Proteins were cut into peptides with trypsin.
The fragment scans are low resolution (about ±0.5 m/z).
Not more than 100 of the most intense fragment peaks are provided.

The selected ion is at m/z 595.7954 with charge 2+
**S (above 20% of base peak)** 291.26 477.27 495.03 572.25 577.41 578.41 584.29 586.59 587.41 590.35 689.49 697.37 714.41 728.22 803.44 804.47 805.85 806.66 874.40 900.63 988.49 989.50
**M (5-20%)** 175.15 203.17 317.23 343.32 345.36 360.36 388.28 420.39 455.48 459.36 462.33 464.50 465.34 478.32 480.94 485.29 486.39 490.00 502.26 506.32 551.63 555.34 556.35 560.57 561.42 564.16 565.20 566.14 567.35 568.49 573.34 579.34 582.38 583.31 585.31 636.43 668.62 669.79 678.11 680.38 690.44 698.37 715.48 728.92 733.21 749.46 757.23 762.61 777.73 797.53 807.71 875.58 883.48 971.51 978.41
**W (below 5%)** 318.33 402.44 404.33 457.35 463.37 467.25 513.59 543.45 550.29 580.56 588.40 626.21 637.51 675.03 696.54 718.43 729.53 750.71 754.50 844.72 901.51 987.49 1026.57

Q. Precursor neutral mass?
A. 1189.576 Da, found by subtracting 1.00728 from the m/z and multiplying the difference by 2.

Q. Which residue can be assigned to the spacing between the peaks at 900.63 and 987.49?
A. With a residue mass of 87.03, serine (S) matches the gap of 86.86.

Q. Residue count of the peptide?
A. It contains 12 residues.

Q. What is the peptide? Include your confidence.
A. AMNANVIGESGK - high, 99%

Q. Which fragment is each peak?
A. 291.26 = y3, 420.39 = y4, 477.27 = y5, 590.35 = y6, 689.49 = y7, 803.44 = y8, 874.40 = y9, 988.49 = y10, 495.03 = y10^2+, 560.57 = y11^2+, 203.17 = b2, 317.23 = b3, 388.28 = b4, 502.26 = b5, 714.41 = b7, 900.63 = b9, 987.49 = b10, 572.25 = y6-H2O, 971.51 = y10-NH3, 485.29 = b5-NH3, 583.31 = b6-H2O, 584.29 = b6-NH3, 697.37 = b7-NH3, 883.48 = b9-NH3, 1026.57 = b11-H2O, 175.15 = a2, 586.59 = prec-H2O^2+, 478.32 = y5 13C, 573.34 = y6-H2O 13C, 585.31 = b6-NH3 13C, 690.44 = y7 13C, 698.37 = b7-NH3 13C, 715.48 = b7 13C, 804.47 = y8 13C, 875.58 = y9 13C, 901.51 = b9 13C, 989.50 = y10 13C

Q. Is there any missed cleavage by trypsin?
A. There are none.

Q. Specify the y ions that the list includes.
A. y3, y4, y5, y6, y7, y8, y9, y10 and y11.

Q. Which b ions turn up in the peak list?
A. b2, b3, b4, b5, b7, b9 and b10.

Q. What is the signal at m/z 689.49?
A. m/z 689.49 is y7: the last 7 residues (VIGESGK), charge 1+.